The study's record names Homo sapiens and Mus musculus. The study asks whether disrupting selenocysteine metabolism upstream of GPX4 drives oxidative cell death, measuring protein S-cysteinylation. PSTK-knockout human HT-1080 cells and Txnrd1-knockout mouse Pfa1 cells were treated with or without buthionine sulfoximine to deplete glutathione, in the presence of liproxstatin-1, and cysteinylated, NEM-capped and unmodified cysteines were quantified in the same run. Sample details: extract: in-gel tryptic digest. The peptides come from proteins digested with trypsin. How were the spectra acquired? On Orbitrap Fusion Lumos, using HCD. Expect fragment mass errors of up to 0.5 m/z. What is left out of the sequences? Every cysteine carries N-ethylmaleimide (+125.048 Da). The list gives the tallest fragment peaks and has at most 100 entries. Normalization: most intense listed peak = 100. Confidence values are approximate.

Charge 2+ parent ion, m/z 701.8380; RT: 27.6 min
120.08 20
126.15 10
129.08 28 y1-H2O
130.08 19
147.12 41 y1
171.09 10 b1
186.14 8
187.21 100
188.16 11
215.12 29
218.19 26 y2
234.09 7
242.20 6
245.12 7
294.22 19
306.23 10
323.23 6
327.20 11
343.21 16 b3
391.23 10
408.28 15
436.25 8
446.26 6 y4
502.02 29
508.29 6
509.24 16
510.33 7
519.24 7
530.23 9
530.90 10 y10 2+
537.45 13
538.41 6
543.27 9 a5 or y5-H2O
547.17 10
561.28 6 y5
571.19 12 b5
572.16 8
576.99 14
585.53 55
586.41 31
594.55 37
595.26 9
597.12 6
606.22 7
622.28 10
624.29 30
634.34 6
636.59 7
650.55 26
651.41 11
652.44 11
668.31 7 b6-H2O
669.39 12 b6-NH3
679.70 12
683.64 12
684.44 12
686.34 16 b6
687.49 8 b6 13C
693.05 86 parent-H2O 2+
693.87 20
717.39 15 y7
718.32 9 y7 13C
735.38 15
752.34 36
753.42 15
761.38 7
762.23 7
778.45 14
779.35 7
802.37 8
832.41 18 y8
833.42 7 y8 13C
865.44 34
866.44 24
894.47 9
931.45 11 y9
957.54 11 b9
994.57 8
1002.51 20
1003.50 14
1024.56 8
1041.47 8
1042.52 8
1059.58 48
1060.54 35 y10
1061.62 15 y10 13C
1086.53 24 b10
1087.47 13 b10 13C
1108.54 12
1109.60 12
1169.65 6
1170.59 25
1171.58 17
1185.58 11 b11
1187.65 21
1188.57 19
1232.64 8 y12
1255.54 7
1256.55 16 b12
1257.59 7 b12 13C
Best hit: (ac)-KGDEVDGVDEVAK
Chance of being right: 40%
Competing matches: other (60%)
Precursor neutral mass: 1401.661 Da